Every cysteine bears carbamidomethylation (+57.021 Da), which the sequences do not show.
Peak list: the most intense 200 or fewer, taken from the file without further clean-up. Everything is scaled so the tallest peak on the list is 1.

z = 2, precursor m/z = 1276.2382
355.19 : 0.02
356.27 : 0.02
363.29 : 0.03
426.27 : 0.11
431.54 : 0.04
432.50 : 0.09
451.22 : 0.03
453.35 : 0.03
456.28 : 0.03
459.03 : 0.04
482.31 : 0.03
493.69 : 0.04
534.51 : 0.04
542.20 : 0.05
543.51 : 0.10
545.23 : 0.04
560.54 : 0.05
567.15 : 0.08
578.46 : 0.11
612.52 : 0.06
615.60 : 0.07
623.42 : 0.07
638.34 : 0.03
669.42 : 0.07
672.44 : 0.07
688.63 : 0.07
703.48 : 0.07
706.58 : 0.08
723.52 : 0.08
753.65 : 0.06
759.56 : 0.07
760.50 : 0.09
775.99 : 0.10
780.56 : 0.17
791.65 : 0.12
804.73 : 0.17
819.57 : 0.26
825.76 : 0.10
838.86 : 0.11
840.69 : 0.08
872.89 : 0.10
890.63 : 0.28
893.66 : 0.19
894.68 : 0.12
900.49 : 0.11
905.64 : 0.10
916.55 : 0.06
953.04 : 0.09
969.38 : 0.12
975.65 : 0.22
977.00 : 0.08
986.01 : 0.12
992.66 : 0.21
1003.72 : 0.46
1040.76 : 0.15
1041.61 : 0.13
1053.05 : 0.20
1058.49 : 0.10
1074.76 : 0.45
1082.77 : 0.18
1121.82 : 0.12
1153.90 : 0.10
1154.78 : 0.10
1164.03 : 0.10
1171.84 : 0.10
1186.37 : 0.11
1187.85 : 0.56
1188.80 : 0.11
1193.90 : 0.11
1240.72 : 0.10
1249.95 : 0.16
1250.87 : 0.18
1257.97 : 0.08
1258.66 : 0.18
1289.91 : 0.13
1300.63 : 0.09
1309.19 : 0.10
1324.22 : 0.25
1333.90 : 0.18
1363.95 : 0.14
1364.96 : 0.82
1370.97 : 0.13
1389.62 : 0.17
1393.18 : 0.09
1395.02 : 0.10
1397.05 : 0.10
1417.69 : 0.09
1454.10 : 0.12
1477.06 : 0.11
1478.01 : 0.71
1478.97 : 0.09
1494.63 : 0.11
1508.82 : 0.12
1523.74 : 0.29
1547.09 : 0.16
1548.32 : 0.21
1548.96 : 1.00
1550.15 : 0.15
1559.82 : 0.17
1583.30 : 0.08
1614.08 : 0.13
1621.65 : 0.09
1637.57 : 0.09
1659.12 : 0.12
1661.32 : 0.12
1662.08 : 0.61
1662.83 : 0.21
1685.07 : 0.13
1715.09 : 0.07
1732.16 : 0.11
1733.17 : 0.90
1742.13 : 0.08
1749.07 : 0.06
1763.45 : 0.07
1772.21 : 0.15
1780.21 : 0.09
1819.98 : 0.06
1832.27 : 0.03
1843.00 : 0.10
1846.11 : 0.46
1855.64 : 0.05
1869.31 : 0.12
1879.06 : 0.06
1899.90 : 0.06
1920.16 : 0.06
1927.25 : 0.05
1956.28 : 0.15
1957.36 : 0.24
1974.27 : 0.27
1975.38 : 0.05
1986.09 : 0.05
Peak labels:
780.56: y8
893.66: y9
992.66: y10
1121.82: y11
1250.87: y12
1364.96: y13
1478.01: y14
1548.96: y15
1662.08: y16
1733.17: y17
1846.11: y18
1974.27: y19
578.46: b5
706.58: b6
819.57: b7
890.63: b8
1003.72: b9
1074.76: b10
1187.85: b11
1559.82: b14
1659.12: b15
1772.21: b16
1956.28: b18
1715.09: y17-H2O
560.54: b5-H2O
688.63: b6-H2O
791.65: a7
975.65: a9 or y10-NH3
894.68: y9 13C
1188.80: b11 13C
1478.97: y14 13C
1550.15: y15 13C
1975.38: y19 13C
First choice: K[Label:13C(6)15N(2)]VVQDQIALAINEEVLALEAAGIK[Label:13C(6)15N(2)]
P(correct): 99%
PTMs: a heavy SILAC label on K1 and a heavy SILAC label on K24
Molecular formula: C101[13C]12H195N25[15N]4O36
Calculated mass: 2550.4604 Da
Precursor error: +0.6 ppm
Explained intensity: 50%
Backbone bonds with an ion: 13 of 23
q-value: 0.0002
Source protein: 5-methyltetrahydropteroyltriglutamate--homocysteine methyltransferase (metE, A6QE38)
Protein's organism: Staphylococcus aureus
Order taken from the database: K1-D5, A17-L18, E19-K24

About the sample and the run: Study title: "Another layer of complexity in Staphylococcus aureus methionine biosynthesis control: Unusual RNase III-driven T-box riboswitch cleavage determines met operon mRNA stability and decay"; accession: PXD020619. Source organism: Staphylococcus aureus subsp. aureus str. Newman. Conditions of this sample: strain: Newman; material: cells; medium: chemically defined medium without methionine; treatment: methionine addition after methionine deprivation; dose: 10 mM methionine. Digestion: trypsin. Fragments were measured at unit resolution, so match them within 0.5 m/z.